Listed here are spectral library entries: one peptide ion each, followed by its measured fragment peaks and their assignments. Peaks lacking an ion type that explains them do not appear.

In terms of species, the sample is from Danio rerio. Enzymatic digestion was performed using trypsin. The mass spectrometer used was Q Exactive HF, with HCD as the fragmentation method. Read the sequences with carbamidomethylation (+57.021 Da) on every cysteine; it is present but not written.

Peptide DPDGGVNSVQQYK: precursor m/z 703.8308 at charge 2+
147.114,40.1% "y1"
185.093,42.7% "a2"
213.087,37.1% "b2"
310.178,36.0% "y2"
328.114,47.7% "b3"
442.155,42.8% "b5"
566.294,43.8% "y4"
752.399,32.6% "y6"
866.438,100.0% "y7"
1022.532,52.0% "y9"
1079.546,74.3% "y10"
1194.581,34.0% "y11"
Confidence: 99%

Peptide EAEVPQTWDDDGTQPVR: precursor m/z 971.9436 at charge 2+
173.092,8.3% "a2"
183.077,13.9% "b2-H2O"
201.088,11.9% "b2"
226.119,10.7% "int(PQ)"
312.118,25.1% "b3-H2O"
327.167,15.2% "int(PQT)"
330.128,62.1% "b3"
371.242,14.1% "y3"
657.371,17.6% "y6"
748.839,10.0% "y13-H2O^2+"
749.332,19.4% "y13-NH3^2+"
757.852,76.3% "y13^2+"
772.398,14.0% "y7"
887.422,19.3% "y8"
1002.437,17.7% "y9"
1289.582,20.2% "y11"
1514.690,100.0% "y13"
Confidence: 99%

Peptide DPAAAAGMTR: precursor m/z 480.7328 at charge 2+
175.119,68.8% "y1"
185.092,50.5% "a2"
213.087,46.6% "b2"
284.124,77.6% "b3"
355.162,35.9% "b4"
464.225,33.0% "y4"
535.266,67.8% "y5"
606.299,96.2% "y6"
677.344,100.0% "y7"
748.377,62.0% "y8"
Confidence: 99%

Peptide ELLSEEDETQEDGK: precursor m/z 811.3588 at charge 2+
201.123,17.9% "int(LS)"
204.135,18.1% "y2"
215.139,88.3% "a2"
217.083,27.6% "int(SE)"
225.123,16.0% "b2-H2O"
243.135,92.6% "b2"
319.161,18.8% "y3"
346.124,17.0% "int(SEE)"
356.217,24.7% "b3"
448.204,13.8% "y4"
576.260,16.3% "y5"
677.305,21.9% "y6"
921.381,36.2% "y8"
1050.422,42.1% "y9"
1179.472,26.5% "y10"
1266.497,100.0% "y11"
1379.568,19.2% "y12"
1380.580,25.7% "y12 isotope"
Confidence: 99%